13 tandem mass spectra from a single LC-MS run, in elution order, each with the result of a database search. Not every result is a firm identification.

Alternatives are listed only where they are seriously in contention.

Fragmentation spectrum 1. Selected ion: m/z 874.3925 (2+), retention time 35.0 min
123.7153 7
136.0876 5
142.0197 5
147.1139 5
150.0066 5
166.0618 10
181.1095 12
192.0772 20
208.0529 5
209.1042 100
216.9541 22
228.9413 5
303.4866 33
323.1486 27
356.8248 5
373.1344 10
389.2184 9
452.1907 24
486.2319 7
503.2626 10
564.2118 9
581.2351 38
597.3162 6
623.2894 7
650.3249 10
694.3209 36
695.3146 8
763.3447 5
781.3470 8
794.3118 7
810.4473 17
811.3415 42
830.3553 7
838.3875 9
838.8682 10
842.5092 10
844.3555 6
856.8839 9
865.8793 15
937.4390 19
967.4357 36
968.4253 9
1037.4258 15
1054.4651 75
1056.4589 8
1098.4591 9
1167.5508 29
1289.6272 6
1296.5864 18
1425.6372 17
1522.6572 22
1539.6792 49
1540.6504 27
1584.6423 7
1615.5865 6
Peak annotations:
147.1139 → y1 +K
389.2184 → y3 +NQ
503.2626 → y4 +N
650.3249 → y5 +F
811.3415 → y6 +C[+58.0055]
967.4357 → y8 +GV
1054.4651 → y9 +S
1167.5508 → y10 +I
1296.5864 → y11 +E
1425.6372 → y12 +E
1539.6792 → y13 +N
838.8682 → y14 2+ +H
209.1042 → b2 +AH
323.1486 → b3 +N
452.1907 → b4 +E
581.2351 → b5 +E
694.3209 → b6 +I
781.3470 → b7 +S
937.4390 → b9 +GV
1098.4591 → b10 +C[+58.0055]
486.2319 → y4-NH3
794.3118 → y6-NH3
1037.4258 → y9-NH3
1522.6572 → y13-NH3
830.3553 → y14-NH3 2+
564.2118 → b5-NH3
763.3447 → b7-H2O
1584.6423 → b14-NH3
181.1095 → a2
865.8793 → p-NH3 2+
373.1344 → internal NEE
Interpretation: AHNEEISGVC[+58.0055]FNNQK
ID confidence: highly likely, 90%
Lower-ranked matches: none close
From protein: Periodic tryptophan protein 1 homolog (nclb, A1Z8D0)
Precursor neutral mass: 1746.770 Da

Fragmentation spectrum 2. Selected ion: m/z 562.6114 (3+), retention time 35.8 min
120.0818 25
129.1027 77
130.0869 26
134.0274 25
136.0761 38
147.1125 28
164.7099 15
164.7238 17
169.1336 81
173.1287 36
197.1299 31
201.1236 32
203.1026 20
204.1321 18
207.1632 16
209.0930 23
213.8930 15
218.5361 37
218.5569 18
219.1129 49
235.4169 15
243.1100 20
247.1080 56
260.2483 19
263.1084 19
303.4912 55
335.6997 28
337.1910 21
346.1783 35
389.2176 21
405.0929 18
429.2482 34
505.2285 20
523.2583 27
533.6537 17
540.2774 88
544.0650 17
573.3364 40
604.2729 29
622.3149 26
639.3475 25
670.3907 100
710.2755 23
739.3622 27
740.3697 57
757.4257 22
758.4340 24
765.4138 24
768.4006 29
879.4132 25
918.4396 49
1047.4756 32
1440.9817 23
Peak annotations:
147.1125 → y1 +K
389.2176 → y3 +NQ
573.3364 → y5 +AL
670.3907 → y6 +P
335.6997 → y6 2+
757.4257 → y7 +S
918.4396 → y8 +C[+58.0055]
1047.4756 → y9 +E
197.1299 → b2 +PV
540.2774 → b5 +TNQ
639.3475 → b6 +V
768.4006 → b7 +E
129.1027 → y1-H2O
130.0869 → y1-NH3
523.2583 → b5-NH3
622.3149 → b6-NH3
169.1336 → a2
Interpretation: PVTNQVEC[+58.0055]SPALNQK
ID confidence: highly likely, 90%
Lower-ranked matches: none close
From protein: RH46018p (Ar2, Q8SXE8)
Precursor neutral mass: 1684.812 Da

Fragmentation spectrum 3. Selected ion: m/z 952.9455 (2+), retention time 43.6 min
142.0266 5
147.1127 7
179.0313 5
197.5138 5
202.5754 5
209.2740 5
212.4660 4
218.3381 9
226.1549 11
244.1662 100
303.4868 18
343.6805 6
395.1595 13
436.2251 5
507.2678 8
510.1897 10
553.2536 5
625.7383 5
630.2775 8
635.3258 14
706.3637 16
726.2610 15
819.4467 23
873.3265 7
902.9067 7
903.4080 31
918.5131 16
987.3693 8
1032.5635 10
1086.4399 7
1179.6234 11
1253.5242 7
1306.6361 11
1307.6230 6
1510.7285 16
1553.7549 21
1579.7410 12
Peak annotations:
147.1127 → y1 +K
244.1662 → y2 +P
395.1595 → y3 +C[+47.9847]
510.1897 → y4 +D
726.2610 → y6 +SE
873.3265 → y7 +F
987.3693 → y8 +N
1086.4399 → y9 +V
903.4080 → y17 2+
436.2251 → b4
507.2678 → b5 +A
635.3258 → b7 +GA
706.3637 → b8 +A
819.4467 → b9 +L
918.5131 → b10 +V
1032.5635 → b11 +N
1179.6234 → b12 +F
1510.7285 → b15 +SED
226.1549 → y2-H2O
1253.5242 → y11-NH3
Interpretation: VQAHAGAALVNFSEDC[+47.9847]PK
ID confidence: about even, 40%
Lower-ranked matches: none close
Precursor neutral mass: 1903.876 Da

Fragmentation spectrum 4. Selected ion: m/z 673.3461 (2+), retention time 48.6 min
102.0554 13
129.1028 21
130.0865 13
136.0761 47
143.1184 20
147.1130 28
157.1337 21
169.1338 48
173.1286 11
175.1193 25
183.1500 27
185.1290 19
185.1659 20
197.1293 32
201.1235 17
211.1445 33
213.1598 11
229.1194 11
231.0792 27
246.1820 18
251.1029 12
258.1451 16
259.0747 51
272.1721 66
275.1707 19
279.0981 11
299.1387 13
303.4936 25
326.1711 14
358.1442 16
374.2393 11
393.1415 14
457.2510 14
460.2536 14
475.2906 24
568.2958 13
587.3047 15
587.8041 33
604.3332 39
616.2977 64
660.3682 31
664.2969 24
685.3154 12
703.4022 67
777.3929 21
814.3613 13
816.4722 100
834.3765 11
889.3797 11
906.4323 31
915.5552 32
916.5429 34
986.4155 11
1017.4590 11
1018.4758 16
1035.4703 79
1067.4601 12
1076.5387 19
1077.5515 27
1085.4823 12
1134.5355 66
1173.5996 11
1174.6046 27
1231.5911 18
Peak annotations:
147.1130 → y1 +K
246.1820 → y2 +V
664.2969 → y5 +C[+58.0055]QE
906.4323 → y7 +EL
1035.4703 → y8 +E
1134.5355 → y9 +V
1231.5911 → y10 +P
616.2977 → y10 2+
211.1445 → b2 +LP
568.2958 → b5 +VEE
129.1028 → y1-H2O
130.0865 → y1-NH3
1017.4590 → y8-H2O
183.1500 → a2
326.1711 → internal PVE
102.0554 → imm E
Interpretation: LPVEELC[+58.0055]QEVK selected as M+1
ID confidence: highly likely, 90%
Lower-ranked matches: none close
From protein: GH03305p (Phgdh, Q9VKI8)
Precursor neutral mass: 1344.678 Da (M+1 peak)

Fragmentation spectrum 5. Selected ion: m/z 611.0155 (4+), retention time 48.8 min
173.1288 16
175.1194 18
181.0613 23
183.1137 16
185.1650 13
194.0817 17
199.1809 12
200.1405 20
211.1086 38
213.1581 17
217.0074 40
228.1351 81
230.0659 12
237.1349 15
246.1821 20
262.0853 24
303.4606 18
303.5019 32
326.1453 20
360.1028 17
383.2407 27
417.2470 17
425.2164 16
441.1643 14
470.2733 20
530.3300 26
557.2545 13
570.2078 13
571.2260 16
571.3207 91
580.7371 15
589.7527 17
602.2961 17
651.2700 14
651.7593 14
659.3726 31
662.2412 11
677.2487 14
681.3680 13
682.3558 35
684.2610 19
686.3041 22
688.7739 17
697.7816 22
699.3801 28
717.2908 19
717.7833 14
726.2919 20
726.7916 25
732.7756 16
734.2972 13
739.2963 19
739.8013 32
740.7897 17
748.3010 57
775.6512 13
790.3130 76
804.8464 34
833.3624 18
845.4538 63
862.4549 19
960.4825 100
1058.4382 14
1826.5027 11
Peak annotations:
246.1821 → y2 +VK
383.2407 → y3 +H
470.2733 → y4 +S
571.3207 → y5 +T
699.3801 → y6 +Q
697.7816 → y11 2+
748.3010 → y12 2+ +T
804.8464 → y13 2+ +I
228.1351 → b2 +VQ
557.2545 → b5 +VDD
686.3041 → b6 +E
833.3624 → b7 +F
681.3680 → y6-H2O
682.3558 → y6-NH3
580.7371 → y9-H2O 2+
688.7739 → y11-H2O 2+
739.2963 → y12-H2O 2+
739.8013 → y12-NH3 2+
211.1086 → b2-NH3
200.1405 → a2
237.1349 → internal HV
326.1453 → internal TSH
360.1028 → internal DDE
425.2164 → internal TSHV
Interpretation: VQVDDEFITTDYDYQTSHVK + a calcium ion in place of two protons (+37.947 Da) (site open)
ID confidence: highly likely, 90%
Lower-ranked matches: none close
From protein: Inositol-3-phosphate synthase (Inos, O97477)
Precursor neutral mass: 2440.033 Da

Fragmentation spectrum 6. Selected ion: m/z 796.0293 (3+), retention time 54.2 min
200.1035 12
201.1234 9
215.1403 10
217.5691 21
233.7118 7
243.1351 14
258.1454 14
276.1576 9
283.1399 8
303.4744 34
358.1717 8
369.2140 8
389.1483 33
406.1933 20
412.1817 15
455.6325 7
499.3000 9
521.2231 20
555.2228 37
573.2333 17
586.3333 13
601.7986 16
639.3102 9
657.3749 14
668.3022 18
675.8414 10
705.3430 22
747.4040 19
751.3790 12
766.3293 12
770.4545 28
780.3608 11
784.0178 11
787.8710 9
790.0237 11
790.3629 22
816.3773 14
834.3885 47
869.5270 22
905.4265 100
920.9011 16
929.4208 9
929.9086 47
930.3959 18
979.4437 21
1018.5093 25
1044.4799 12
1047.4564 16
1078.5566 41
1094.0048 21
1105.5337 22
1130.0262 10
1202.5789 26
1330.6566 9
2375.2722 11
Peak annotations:
276.1576 → y2 +EK
766.3293 → y7
929.9086 → y18 2+
979.4437 → y19 2+ +V
1094.0048 → y21 2+ +TQ
200.1035 → b2 +QA
258.1454 → y2-H2O
920.9011 → y18-H2O 2+
283.1399 → b3-H2O
412.1817 → b4-NH3
790.0237 → p-H2O 3+
790.3629 → p-NH3 3+
Interpretation: QATQVALEALTAAAQDNSSSDEK, carrying a calcium ion in place of two protons (+37.947 Da) at an undetermined site
ID confidence: about even, 40%
Lower-ranked matches: none close
Precursor neutral mass: 2385.066 Da

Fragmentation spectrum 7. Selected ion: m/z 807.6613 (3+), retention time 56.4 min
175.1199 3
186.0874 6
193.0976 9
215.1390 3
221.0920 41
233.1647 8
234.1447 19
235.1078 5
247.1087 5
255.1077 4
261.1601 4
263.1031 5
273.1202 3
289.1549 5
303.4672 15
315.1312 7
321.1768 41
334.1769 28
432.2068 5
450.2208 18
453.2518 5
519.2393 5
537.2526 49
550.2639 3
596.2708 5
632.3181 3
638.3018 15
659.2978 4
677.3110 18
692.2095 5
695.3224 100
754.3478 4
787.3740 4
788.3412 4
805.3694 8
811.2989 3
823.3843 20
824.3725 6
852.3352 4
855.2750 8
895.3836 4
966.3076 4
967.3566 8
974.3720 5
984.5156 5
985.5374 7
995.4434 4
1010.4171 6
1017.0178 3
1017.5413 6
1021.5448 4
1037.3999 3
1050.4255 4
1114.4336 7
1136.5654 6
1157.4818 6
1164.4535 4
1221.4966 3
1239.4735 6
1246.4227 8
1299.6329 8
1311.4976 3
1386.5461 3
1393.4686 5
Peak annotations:
234.1447 → y2 +SK
321.1768 → y3 +S
450.2208 → y4 +E
537.2526 → y5 +S
638.3018 → y6 +T
695.3224 → y7 +G
823.3843 → y8 +Q
974.3720 → y9 +C[+47.9847]
1239.4735 → y11 +HQ
1386.5461 → y12 +M[+15.9949]
221.0920 → b2 +YG
334.1769 → b3 +L
596.2708 → b5 +FD
432.2068 → y4-H2O
519.2393 → y5-H2O
677.3110 → y7-H2O
805.3694 → y8-H2O
1221.4966 → y11-H2O
193.0976 → a2
186.0874 → internal QG
233.1647 → internal LF-CO
235.1078 → internal FD-CO
261.1601 → internal LF
263.1031 → internal FD
Interpretation: YGLFDFEYM[+15.9949]HQC[+47.9847]QGTSESSK
ID confidence: about even, 40%
Lower-ranked matches: none close
Precursor neutral mass: 2419.962 Da

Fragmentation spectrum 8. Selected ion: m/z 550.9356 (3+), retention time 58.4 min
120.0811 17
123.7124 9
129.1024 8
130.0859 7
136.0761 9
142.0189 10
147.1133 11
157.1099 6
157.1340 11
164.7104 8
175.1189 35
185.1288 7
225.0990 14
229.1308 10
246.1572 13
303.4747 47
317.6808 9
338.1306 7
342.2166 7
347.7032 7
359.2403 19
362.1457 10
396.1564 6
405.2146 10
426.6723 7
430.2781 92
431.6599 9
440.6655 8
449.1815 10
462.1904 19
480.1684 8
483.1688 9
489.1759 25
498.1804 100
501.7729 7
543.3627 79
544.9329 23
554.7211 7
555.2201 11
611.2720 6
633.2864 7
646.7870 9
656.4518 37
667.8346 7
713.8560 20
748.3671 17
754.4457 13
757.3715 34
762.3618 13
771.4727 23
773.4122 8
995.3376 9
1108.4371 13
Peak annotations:
175.1189 → y1 +R
246.1572 → y2 +A
359.2403 → y3 +I
430.2781 → y4 +A
543.3627 → y5 +L
656.4518 → y6 +I
771.4727 → y7 +D
713.8560 → y13 2+
757.3715 → y14 2+ +S
225.0990 → b2 +HS
440.6655 → b8 2+
498.1804 → b9 2+ +D
1108.4371 → b10 +I
554.7211 → b10 2+
611.2720 → b11 2+ +L
646.7870 → b12 2+ +A
157.1099 → y1-H2O
229.1308 → y2-NH3
342.2166 → y3-NH3
754.4457 → y7-NH3
748.3671 → y14-H2O 2+
431.6599 → b8-H2O 2+
489.1759 → b9-H2O 2+
544.9329 → p-H2O 3+
157.1340 → internal LA-CO
185.1288 → internal LA
120.0811 → imm F
Interpretation: HSGNIGFEDILAIAR + a calcium ion in place of two protons (+37.947 Da) (site open)
ID confidence: highly likely, 90%
Lower-ranked matches: none close
From protein: Large ribosomal subunit protein uL11 (RpL12, Q4V5X9)
Precursor neutral mass: 1649.785 Da

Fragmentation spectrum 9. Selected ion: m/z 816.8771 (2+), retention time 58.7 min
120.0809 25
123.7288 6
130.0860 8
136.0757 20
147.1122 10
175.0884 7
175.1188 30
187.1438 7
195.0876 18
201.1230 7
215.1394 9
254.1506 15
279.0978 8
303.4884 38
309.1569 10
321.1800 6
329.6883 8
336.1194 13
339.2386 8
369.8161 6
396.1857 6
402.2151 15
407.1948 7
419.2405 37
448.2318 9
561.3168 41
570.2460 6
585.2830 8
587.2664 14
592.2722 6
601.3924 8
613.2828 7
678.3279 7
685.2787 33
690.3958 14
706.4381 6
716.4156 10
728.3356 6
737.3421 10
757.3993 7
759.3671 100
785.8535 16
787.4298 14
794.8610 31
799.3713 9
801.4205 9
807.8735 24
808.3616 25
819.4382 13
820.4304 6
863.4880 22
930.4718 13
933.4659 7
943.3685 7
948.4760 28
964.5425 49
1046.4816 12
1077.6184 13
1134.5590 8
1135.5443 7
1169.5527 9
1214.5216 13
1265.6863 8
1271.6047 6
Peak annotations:
175.1188 → y1 +R
419.2405 → y3 +PF
690.3958 → y6 +TGI
819.4382 → y7 +E
948.4760 → y8 +E
759.3671 → y13 2+
279.0978 → b2 +DY
336.1194 → b3 +G
685.2787 → b6 +VLD[+21.9819]
943.3685 → b8 +EE
1214.5216 → b11 +TGI
402.2151 → y3-NH3
801.4205 → y7-H2O
930.4718 → y8-H2O
807.8735 → p-H2O 2+
808.3616 → p-NH3 2+
120.0809 → imm F
136.0757 → imm Y
Interpretation: DYGVLDEETGIPFR and a sodium ion in place of a proton (+21.982 Da), position not fixed by the fragments
ID confidence: highly likely, 90%
Lower-ranked matches: none close
Precursor neutral mass: 1631.740 Da

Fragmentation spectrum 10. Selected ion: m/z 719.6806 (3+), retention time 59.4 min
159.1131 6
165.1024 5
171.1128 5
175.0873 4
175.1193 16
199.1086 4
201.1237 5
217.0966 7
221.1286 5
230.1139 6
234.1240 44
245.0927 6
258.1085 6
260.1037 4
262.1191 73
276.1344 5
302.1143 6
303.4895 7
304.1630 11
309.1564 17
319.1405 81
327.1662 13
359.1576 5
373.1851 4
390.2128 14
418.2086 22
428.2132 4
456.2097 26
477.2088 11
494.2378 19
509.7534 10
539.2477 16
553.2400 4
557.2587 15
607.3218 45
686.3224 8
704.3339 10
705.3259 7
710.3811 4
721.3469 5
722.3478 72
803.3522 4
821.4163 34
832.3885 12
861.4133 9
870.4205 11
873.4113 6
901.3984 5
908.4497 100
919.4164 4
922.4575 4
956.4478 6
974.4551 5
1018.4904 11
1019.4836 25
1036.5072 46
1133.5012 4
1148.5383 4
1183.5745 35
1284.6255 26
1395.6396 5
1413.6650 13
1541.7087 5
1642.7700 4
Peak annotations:
175.1193 → y1 +R
304.1630 → y2 +E
494.2378 → y3 +W[+3.9949]
607.3218 → y4 +L
722.3478 → y5 +D
821.4163 → y6 +V
908.4497 → y7 +S
1036.5072 → y8 +Q
1183.5745 → y9 +F
1284.6255 → y10 +T
1413.6650 → y11 +E
1642.7700 → y13 +TQ
870.4205 → y14 2+ +P
262.1191 → b2 +NF
319.1405 → b3 +G
418.2086 → b4 +V
873.4113 → b8
974.4551 → b9 +T
477.2088 → y3-NH3
704.3339 → y5-H2O
705.3259 → y5-NH3
1018.4904 → y8-H2O
1019.4836 → y8-NH3
509.7534 → y8-H2O 2+
861.4133 → y14-H2O 2+
245.0927 → b2-NH3
302.1143 → b3-NH3
956.4478 → b9-H2O
234.1240 → a2
390.2128 → a4
171.1128 → internal PT-CO
199.1086 → internal PT
230.1139 → internal TQ
258.1085 → internal QE
276.1344 → internal FQ
309.1564 → internal PTQ-H2O
327.1662 → internal PTQ
359.1576 → internal TQE
456.2097 → internal PTQE
557.2587 → internal PTQET
Interpretation: NFGVPTQETFQSVDLW[+3.9949]ER
ID confidence: highly likely, 90%
Lower-ranked matches: none close
Formula: C96H141N25O32
Calculated monoisotopic mass: 2156.0174 Da
From protein: Transgelin (Chd64, Q9VZI1)
Precursor neutral mass: 2156.020 Da

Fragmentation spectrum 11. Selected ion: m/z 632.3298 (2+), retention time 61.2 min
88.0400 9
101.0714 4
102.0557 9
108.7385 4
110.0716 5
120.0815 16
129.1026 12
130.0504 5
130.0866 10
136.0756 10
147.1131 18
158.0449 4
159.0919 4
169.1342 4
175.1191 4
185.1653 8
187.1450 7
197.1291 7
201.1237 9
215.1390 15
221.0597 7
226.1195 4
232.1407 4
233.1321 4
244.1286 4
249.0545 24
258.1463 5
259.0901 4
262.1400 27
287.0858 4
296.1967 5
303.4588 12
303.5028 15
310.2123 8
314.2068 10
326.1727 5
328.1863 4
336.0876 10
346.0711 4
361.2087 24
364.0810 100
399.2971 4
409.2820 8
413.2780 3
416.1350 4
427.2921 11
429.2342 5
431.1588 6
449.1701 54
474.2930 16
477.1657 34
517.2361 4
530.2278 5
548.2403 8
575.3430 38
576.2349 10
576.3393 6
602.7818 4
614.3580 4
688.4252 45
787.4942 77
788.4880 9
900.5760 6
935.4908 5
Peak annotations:
147.1131 → y1 +K
262.1400 → y2 +D
361.2087 → y3 +V
474.2930 → y4 +L
575.3430 → y5 +T
688.4252 → y6 +I
787.4942 → y7 +V
900.5760 → y8 +I
249.0545 → b2 +C[+47.9847]P
364.0810 → b3 +D
477.1657 → b4 +I
576.2349 → b5 +V
129.1026 → y1-H2O
130.0866 → y1-NH3
244.1286 → y2-H2O
346.0711 → b3-H2O
221.0597 → a2
336.0876 → a3
449.1701 → a4
548.2403 → a5
187.1450 → internal IT-CO
197.1291 → internal IT-H2O
215.1390 → internal IT
296.1967 → internal VIT-H2O
314.2068 → internal VIT
326.1727 → internal PDI
328.1863 → internal DIV
427.2921 → internal IVIT
429.2342 → internal TLVD
88.0400 → imm D
Interpretation: C[+47.9847]PDIVITLVDK
ID confidence: about even, 40%
Lower-ranked matches: none close
Precursor neutral mass: 1262.645 Da

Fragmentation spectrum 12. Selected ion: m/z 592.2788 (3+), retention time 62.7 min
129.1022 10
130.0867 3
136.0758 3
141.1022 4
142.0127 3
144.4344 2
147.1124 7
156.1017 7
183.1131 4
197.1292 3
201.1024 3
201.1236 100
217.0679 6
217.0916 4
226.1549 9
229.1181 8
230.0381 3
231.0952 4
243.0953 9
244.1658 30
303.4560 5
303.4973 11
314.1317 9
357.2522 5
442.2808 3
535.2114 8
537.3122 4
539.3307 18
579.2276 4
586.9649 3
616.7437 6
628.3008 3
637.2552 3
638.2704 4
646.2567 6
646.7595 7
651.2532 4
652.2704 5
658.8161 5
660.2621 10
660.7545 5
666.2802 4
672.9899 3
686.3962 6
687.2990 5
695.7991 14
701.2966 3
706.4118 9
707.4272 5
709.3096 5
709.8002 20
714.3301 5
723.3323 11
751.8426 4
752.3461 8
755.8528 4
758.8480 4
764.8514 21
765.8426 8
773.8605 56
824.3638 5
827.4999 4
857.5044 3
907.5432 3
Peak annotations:
147.1124 → y1 +K
244.1658 → y2 +P
357.2522 → y3 +L
706.4118 → y6 +SYV
658.8161 → y11 2+
723.3323 → y12 2+ +E
773.8605 → y13 2+ +T
229.1181 → b2 +DI
129.1022 → y1-H2O
130.0867 → y1-NH3
226.1549 → y2-H2O
714.3301 → y12-H2O 2+
764.8514 → y13-H2O 2+
201.1236 → a2
231.0952 → internal TE
136.0758 → imm Y
Interpretation: DITEASIWDSYVLPK with a calcium ion in place of two protons (+37.947 Da); the site is not settled
ID confidence: highly likely, 90%
Lower-ranked matches: none close
From protein: Small ribosomal subunit protein eS26 (RpS26, P13008)
Precursor neutral mass: 1773.815 Da

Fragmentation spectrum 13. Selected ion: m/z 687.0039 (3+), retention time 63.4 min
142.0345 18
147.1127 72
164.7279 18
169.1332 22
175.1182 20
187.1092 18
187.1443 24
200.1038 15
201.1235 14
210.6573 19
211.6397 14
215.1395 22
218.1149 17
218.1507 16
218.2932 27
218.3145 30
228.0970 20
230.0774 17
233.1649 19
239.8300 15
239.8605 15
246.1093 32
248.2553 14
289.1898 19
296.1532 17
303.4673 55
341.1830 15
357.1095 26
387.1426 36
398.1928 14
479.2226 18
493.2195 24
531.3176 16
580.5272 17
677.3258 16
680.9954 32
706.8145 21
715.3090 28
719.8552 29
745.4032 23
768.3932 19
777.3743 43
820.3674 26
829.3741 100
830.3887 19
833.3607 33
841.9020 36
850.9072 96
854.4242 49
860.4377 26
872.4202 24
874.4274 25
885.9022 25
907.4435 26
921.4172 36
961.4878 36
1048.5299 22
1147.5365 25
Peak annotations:
147.1127 → y1 +K
218.1507 → y2 +A
289.1898 → y3 +A
531.3176 → y5 +EL
745.4032 → y7 +DV
860.4377 → y8 +D
961.4878 → y9 +T
777.3743 → y14 2+
850.9072 → y15 2+ +F
907.4435 → y16 2+ +I
246.1093 → b3 +SGT
201.1235 → y2-NH3
841.9020 → y15-H2O 2+
228.0970 → b3-H2O
341.1830 → b4-H2O
218.1149 → a3
680.9954 → p-H2O 3+
Interpretation: SGTIFDNVLITDDVELAAK plus a potassium ion in place of a proton (+37.956 Da), site not determined
ID confidence: highly likely, 90%
Lower-ranked matches: none close
From protein: Calreticulin (Calr, P29413)
Precursor neutral mass: 2057.990 Da

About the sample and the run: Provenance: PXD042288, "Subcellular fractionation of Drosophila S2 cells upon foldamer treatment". Source species: Drosophila melanogaster. Cells were separated with a subcellular protein fractionation kit with an adapted MNase step, then digested by iST with SP3. Peptides were run on nanoLC C18 with a 50-min gradient and DDA on a Q Exactive HF or Orbitrap Exploris 480. Conditions of this sample: material: cultured cells; medium: Schneider's Drosophila medium; time: 48 h. For digestion, trypsin was used. Spectra were acquired by HCD fragmentation; the instrument was Q Exactive HF.